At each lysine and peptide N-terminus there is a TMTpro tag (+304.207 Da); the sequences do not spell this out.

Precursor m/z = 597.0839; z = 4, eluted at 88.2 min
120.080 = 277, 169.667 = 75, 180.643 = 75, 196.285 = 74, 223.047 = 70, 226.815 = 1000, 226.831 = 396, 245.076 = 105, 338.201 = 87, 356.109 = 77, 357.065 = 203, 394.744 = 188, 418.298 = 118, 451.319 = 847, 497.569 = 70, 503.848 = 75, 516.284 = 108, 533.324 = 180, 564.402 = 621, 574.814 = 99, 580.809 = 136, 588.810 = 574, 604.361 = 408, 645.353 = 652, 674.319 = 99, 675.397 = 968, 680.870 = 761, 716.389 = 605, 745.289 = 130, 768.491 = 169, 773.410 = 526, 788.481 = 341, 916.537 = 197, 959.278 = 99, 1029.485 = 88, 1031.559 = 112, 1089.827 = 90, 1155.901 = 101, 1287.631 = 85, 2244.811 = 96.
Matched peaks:
mz,ion
451.32,y1 +K
564.40,y2 +L
768.49,y4 +GF
418.30,b1 +L
533.32,b2 +D
604.36,b3 +A
675.40,b4 +A
788.48,b5 +L
916.54,b6 +Q
1031.56,b7 +D
120.08,immonium F
Interpretation: LDAALQDEVAASEGFLK, 0.99
Theoretical neutral mass: 2384.3084 Da | Error: -0.8 ppm | Share of listed intensity explained: 39% | Order not shown by the fragments: E8-E13, G14-F15

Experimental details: Digestion enzyme: trypsin. Mass spectrometer: Orbitrap Fusion Lumos.